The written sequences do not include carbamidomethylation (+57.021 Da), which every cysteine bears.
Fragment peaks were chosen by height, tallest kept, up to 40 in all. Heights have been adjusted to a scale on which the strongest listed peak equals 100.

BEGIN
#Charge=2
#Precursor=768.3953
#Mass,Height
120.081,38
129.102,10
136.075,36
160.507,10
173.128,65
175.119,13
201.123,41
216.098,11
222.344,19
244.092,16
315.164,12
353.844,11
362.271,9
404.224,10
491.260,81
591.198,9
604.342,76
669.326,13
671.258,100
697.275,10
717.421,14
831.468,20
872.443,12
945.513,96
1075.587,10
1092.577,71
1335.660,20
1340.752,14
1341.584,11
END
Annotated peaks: 175.119 is y1, 404.224 is y3, 491.260 is y4, 604.342 is y5, 717.421 is y6, 831.468 is y7, 945.513 is y8, 1092.577 is y9, 1335.660 is y11, 201.123 is b2, 315.164 is b3, 173.128 is a2, 216.098 is internal-SQ, 244.092 is internal-NE, 120.081 is Imm-F
Ranked matches:
  SLNEFNNLLSQTR [confident, 99%]
Modified residues: none | Calculated mass: 1534.7740 Da | Error: +1.4 ppm | Matched intensity: 68% | Cleavages seen: 10 of 12 | Species: Verticillium dahliae | Observed mass: 1534.776 Da | Stretches of unproven order: S1-L2, Q11-T12

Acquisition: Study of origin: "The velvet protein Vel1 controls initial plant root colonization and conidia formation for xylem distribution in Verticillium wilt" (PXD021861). Species: Verticillium dahliae JR2. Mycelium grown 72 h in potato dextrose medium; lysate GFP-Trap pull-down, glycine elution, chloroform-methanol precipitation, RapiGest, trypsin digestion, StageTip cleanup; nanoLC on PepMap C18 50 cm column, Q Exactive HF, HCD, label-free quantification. Digestion of the proteins employed trypsin. The measurements were made on Q Exactive HF. The software merged each recognised isotope cluster into one peak at charge 1.